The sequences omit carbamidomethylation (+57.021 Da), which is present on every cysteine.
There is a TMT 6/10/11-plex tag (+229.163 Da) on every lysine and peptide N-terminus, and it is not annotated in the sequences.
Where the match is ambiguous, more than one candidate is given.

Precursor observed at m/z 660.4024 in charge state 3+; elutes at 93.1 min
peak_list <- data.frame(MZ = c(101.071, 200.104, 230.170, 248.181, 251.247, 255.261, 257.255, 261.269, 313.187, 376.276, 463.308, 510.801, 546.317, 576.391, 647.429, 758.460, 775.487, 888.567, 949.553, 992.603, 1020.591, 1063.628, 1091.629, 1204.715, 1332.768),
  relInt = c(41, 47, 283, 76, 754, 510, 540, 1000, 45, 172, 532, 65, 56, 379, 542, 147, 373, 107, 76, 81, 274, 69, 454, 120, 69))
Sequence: KTCTAAIQAISK, 0.99
Mass error: +0.0 ppm
Intensity explained: 58%
Backbone bonds with an ion: 8 of 11
Observed mass: 1978.185 Da
Residues whose order the peaks leave open: K1-T4
Explained peaks: y1 (376.276) | y2 (463.308) | y3 (576.391) | y4 (647.429) | y5 (775.487) | y6 (888.567) | b4 (949.553) | b5 (1020.591) | b5++ (510.801) | b6 (1091.629) | b6++ (546.317) | b7 (1204.715) | b8 (1332.768) | y5-NH3 (758.460) | a5 (992.603) | a6 (1063.628) | internal-QA (200.104) | internal-AIQ (313.187) | immonium Q (101.071) | tag ion (230.170)

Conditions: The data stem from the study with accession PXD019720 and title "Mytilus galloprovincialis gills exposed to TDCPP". Taxon: Mytilus galloprovincialis. Recorded for this sample: run type: fraction series; material: gills; mixed conditions: control, solvent control (acetone) and TDCPP 10 µg/L at 7 and 28 days; extract: high pH reversed-phase peptide fraction; fraction: fraction 8. The proteins underwent trypsin digestion. For these measurements the instrument was LTQ Orbitrap Elite.